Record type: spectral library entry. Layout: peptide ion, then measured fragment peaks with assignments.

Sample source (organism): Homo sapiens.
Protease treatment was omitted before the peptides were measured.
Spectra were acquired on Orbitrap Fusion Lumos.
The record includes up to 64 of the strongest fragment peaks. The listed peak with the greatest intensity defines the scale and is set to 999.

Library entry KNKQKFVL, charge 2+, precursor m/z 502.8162
1004.622 ... 999 <prec>
873.531 ... 411 <b7>
987.598 ... 148
856.503 ... 137 <b7-NH3>
845.540 ... 118 <a7>
876.529 ... 92 <y7>
774.461 ... 91 <b6>
129.102 ... 65
745.434 ... 51
891.543 ... 50
828.507 ... 46
627.393 ... 43 <b5>
762.486 ... 43 <y6>
757.444 ... 35
231.170 ... 34 <y2>
493.810 ... 29 <prec-H2O^2>
739.425 ... 20
756.457 ... 20 <b6-H2O>
958.618 ... 20
219.149 ... 18
631.392 ... 17
506.332 ... 17 <y4>
247.143 ... 17
969.585 ... 16
378.728 ... 15 <b6-H2O^2>
839.477 ... 15
243.145 ... 15 <b2>
499.298 ... 15 <b4>
646.365 ... 13
634.392 ... 13 <y5>
887.499 ... 12
226.118 ... 11 <b2-NH3>
467.347 ... 11
746.467 ... 11 <a6>
428.263 ... 10 <b7-H2O^2>
Match probability: 99%

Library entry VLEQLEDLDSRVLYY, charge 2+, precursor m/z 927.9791
1272.607 ... 999 <y10>
1298.656 ... 869 <b11>
1510.806 ... 626 <b13>
1143.562 ... 493 <y9>
1397.718 ... 440 <b12>
345.143 ... 390 <y2>
1386.688 ... 326 <y11+i>
800.429 ... 298 <y6>
185.164 ... 289 <a2>
136.075 ... 286 <immonium Y>
915.455 ... 279 <y7>
1385.694 ... 274 <y11>
213.159 ... 251 <b2>
1028.539 ... 233 <y8>
1642.788 ... 199 <y13>
1513.749 ... 199 <y12>
1280.647 ... 175 <b11-H2O>
470.260 ... 163 <b4>
371.191 ... 139 <internal LEQ>
583.343 ... 128 <b5>
342.201 ... 124 <b3>
258.107 ... 117 <internal EQ>
1482.810 ... 113 <a13>
240.097 ... 76 <internal EQ-H2O>
1495.729 ... 76 <y12-H2O>
129.102 ... 75
249.159 ... 68 <internal LY-CO>
243.133 ... 66 <internal LE>
1041.558 ... 62
353.181 ... 57 <internal LEQ-H2O>
359.229 ... 54
713.396 ... 53 <y5>
277.154 ... 53 <internal LY>
1254.601 ... 52 <y10-H2O>
555.350 ... 52 <a5>
1021.579 ... 52
1644.818 ... 50
1369.723 ... 49 <a12>
178.145 ... 49
538.324 ... 48
484.278 ... 42 <internal LEQL>
1483.234 ... 39
1091.528 ... 39
1332.678 ... 39
1840.363 ... 37
1373.653 ... 37
600.301 ... 36
1143.695 ... 35
716.319 ... 35
1180.266 ... 35
1849.451 ... 34
1056.522 ... 34
1697.017 ... 34
182.081 ... 34 <y1>
1566.115 ... 33
1623.045 ... 33
1676.730 ... 33
1733.772 ... 33
827.411 ... 33 <b7>
919.948 ... 32
916.283 ... 32
1761.469 ... 32
1204.617 ... 32
1556.254 ... 32
Match probability: 99%

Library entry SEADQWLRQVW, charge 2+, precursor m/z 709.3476
1114.523 ... 999 <b9>
1213.589 ... 670 <b10>
887.486 ... 547 <y6>
1201.609 ... 414 <y9>
986.468 ... 410 <b8>
217.081 ... 397 <b2>
375.132 ... 297
205.097 ... 287 <y1>
588.324 ... 277 <y4>
1130.570 ... 244 <y8>
701.407 ... 218 <y5>
1185.598 ... 214 <a10>
189.086 ... 202 <a2>
898.450 ... 170
1015.539 ... 164 <y7>
997.519 ... 148
288.118 ... 142 <b3>
1096.506 ... 140 <b9-H2O>
502.251 ... 130
593.304 ... 125
953.334 ... 111
614.003 ... 111
1381.047 ... 104
607.296 ... 101 <b10^2>
874.339 ... 96
717.391 ... 93
584.795 ... 90
1343.011 ... 89
1361.668 ... 87
969.045 ... 85
1309.064 ... 85
1001.211 ... 82
898.689 ... 81
1082.876 ... 79
810.202 ... 79
738.621 ... 76
543.769 ... 76
1113.942 ... 75
159.091 ... 75 <immonium W>
952.767 ... 75
887.325 ... 73
792.423 ... 72
712.388 ... 72
747.796 ... 72
895.321 ... 71
129.102 ... 71
470.224 ... 69
724.379 ... 69
437.514 ... 64
518.219 ... 63
187.071 ... 62 <internal AD>
587.669 ... 62
504.771 ... 62
490.517 ... 60
403.145 ... 60 <b4>
608.653 ... 59
456.176 ... 58
306.511 ... 57
304.166 ... 57 <y2>
208.323 ... 56
389.050 ... 56
260.540 ... 55
233.523 ... 53
239.361 ... 51
Match probability: 99%

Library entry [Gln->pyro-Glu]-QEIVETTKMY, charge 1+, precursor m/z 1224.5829
453.233 ... 999 <b4>
354.164 ... 952 <b3>
129.102 ... 858
425.238 ... 622 <a4>
441.215 ... 365 <y3>
229.118 ... 349 <internal VE>
230.149 ... 348 <internal TK>
766.358 ... 287 <b7-H2O>
1043.509 ... 284 <b9>
326.170 ... 259 <a3>
312.155 ... 240 <internal VET-H2O>
582.278 ... 230 <b5>
1025.492 ... 185 <b9-H2O>
185.092 ... 184 <internal TT-H2O>
665.311 ... 155 <b6-H2O>
138.055 ... 150
542.260 ... 147 <y4>
314.133 ... 123
361.189 ... 115 <internal TKM>
212.139 ... 113 <internal TK-H2O>
330.165 ... 112 <internal VET>
396.187 ... 109
313.120 ... 107 <y2>
213.086 ... 106 <a2>
331.196 ... 105 <internal TTK>
683.323 ... 103 <b6>
462.235 ... 97 <internal TTKM>
748.351 ... 93
295.175 ... 91
876.447 ... 91
342.201 ... 87 <internal EIV>
413.203 ... 83
414.197 ... 79
313.185 ... 77 <internal TTK-H2O>
444.226 ... 77
213.159 ... 69 <internal IV>
442.229 ... 67
591.281 ... 66
643.311 ... 66 <y5>
293.111 ... 66
215.120 ... 64
573.270 ... 64
313.150 ... 63
185.164 ... 62 <internal IV-CO>
295.139 ... 61
1182.468 ... 57
203.102 ... 56 <internal TT>
1193.306 ... 55
1019.858 ... 53
286.138 ... 52
269.159 ... 52
1197.765 ... 51
460.238 ... 50 <internal ETTK>
1213.079 ... 50
231.098 ... 50 <internal ET>
891.117 ... 49
424.217 ... 47
199.107 ... 47
754.342 ... 45 <y6-H2O>
1094.251 ... 45
344.156 ... 42
326.146 ... 42
861.537 ... 42
136.075 ... 41 <immonium Y>
Match probability: 99%

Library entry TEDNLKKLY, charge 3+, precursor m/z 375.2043
673.377 ... 999
136.076 ... 781 <immonium Y>
1004.538 ... 662 <y8-H2O>
182.081 ... 542 <y1>
129.102 ... 517
536.318 ... 506
1022.549 ... 500 <y8>
893.506 ... 462 <y7>
836.440 ... 420
823.465 ... 395
551.355 ... 386 <y4>
202.978 ... 313
841.477 ... 295
165.055 ... 292
203.102 ... 272 <a2>
795.468 ... 240
778.486 ... 240 <y6>
341.108 ... 236 <internal EDN-H2O>
337.901 ... 191
951.461 ... 177
423.259 ... 175 <y3>
1052.514 ... 166
710.383 ... 156
437.250 ... 148
958.535 ... 146
257.197 ... 145
110.071 ... 144
805.455 ... 141
140.070 ... 137
370.280 ... 132 <internal LKK>
664.438 ... 129 <y5>
242.186 ... 129
960.642 ... 127
772.370 ... 120
185.092 ... 119
230.077 ... 119
295.165 ... 112 <y2>
761.456 ... 112 <y6-NH3>
876.482 ... 111 <y7-NH3>
161.002 ... 105
217.082 ... 103
204.974 ... 100
227.066 ... 100
496.360 ... 96
712.438 ... 96
359.119 ... 95 <internal EDN>
231.097 ... 87 <b2>
245.076 ... 85
1044.529 ... 83
728.392 ... 81
426.197 ... 75
730.446 ... 75
860.484 ... 75
201.123 ... 74
199.071 ... 72
251.102 ... 72
733.459 ... 69
671.324 ... 68
450.266 ... 65
369.920 ... 65
168.065 ... 60
693.358 ... 59
599.355 ... 58
301.128 ... 57
Match probability: 99%